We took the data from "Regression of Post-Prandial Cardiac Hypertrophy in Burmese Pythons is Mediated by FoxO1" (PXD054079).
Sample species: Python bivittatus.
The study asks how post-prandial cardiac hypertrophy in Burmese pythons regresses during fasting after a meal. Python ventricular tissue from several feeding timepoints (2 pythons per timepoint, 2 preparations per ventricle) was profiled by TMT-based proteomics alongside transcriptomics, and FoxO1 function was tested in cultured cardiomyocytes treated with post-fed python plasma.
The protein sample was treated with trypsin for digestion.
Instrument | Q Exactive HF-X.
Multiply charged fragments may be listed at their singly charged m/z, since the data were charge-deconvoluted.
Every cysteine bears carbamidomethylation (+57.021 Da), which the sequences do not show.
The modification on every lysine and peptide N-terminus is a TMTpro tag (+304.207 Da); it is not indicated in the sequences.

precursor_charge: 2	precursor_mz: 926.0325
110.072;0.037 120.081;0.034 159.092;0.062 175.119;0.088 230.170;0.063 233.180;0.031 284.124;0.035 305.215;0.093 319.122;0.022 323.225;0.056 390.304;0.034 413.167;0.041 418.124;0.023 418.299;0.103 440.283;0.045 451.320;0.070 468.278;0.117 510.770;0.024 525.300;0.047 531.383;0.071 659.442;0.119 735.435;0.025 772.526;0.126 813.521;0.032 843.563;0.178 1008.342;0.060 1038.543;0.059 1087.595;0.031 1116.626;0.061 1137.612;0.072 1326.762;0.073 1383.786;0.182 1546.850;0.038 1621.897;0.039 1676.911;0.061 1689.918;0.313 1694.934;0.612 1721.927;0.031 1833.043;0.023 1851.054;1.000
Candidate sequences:
1. YGPISSEVILALER (prob. 0.90)
Share of listed intensity explained: 45% | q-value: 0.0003 | Measured neutral mass: 1850.050 Da | Order taken from the database: P3-I4, S5-E7, I9-E13
Fragment matches: 175.12: y1, 813.52: y7, 1116.63: y10, 1326.76: y12, 1383.79: y13, 468.28: b1, 525.30: b2, 735.44: b4, 1038.54: b7, 1137.61: b8, 440.28: a1, 1851.05: precursor, 305.22: whole tag